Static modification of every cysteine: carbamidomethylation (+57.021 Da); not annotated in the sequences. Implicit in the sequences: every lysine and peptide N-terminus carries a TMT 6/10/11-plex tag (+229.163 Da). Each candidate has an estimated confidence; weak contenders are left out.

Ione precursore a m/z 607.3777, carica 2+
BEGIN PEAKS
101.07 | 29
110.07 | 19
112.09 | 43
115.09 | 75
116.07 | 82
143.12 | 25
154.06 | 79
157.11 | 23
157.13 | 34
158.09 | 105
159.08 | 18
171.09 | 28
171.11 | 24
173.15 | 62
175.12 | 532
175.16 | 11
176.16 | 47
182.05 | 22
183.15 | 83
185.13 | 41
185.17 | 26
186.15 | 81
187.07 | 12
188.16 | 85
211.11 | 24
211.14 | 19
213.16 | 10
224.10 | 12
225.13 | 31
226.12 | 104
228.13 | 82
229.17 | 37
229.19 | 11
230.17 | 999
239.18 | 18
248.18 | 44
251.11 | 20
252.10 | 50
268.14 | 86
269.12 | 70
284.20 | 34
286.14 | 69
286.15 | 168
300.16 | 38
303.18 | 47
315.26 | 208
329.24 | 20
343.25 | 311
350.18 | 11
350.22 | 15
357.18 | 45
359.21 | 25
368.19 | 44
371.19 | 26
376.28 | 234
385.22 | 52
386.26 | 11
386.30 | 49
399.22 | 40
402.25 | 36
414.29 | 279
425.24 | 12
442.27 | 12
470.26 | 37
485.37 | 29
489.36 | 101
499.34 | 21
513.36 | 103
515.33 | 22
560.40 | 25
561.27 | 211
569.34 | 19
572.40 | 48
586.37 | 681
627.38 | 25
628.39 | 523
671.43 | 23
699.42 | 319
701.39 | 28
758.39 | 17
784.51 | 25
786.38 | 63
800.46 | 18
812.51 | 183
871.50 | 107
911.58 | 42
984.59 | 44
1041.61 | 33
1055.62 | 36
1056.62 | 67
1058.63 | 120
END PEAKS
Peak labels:
| m/z | ion |
|---|---|
| 175.12 | y1 +R |
| 303.18 | y2 +Q |
| 402.25 | y3 +V |
| 515.33 | y4 +L |
| 586.37 | y5 +A |
| 701.39 | y6 +D |
| 800.46 | y7 +V |
| 871.50 | y8 +A |
| 343.25 | b1 +L |
| 414.29 | b2 +A |
| 513.36 | b3 +V |
| 628.39 | b4 +D |
| 699.42 | b5 +A |
| 812.51 | b6 +L |
| 911.58 | b7 +V |
| 157.11 | y1-18 |
| 158.09 | y1-17 |
| 286.15 | y2-17 |
| 385.22 | y3-17 |
| 569.34 | y5-17 |
| 315.26 | a1 |
| 386.30 | a2 |
| 485.37 | a3 |
| 671.43 | a5 |
| 784.51 | a6 |
| 143.12 | AV-28 internal |
| 157.13 | AL-28 internal |
| 159.08 | DA-28 internal |
| 171.11 | AV internal |
| 185.13 | AL internal |
| 185.17 | LV-28 internal |
| 187.07 | DA internal |
| 213.16 | LV internal |
| 228.13 | VQ internal |
| 284.20 | ALV internal |
| 286.14 | AVD internal |
| 300.16 | DAL internal |
| 357.18 | AVDA internal |
| 399.22 | VDAL internal |
| 101.07 | Imm-Q |
| 112.09 | Imm-R-17 |
| 230.17 | intact tag |
Proposed sequence: LAVDALVQR - very high, 99%
Modified residues: only the fixed ones | Chemical formula: C51[13C]4H97N14[15N]O15 | Monoisotopic mass: 1212.7393 Da | Explained intensity: 69% | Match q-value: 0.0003 | Measured neutral mass: 1212.741 Da | Order not fixed by the main ion series: none

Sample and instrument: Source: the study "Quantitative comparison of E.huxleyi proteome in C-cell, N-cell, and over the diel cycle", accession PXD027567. The sample originates from Emiliania huxleyi. Proteolysis: trypsin. The mass spectrometer used was Q Exactive HF, with HCD as the fragmentation method.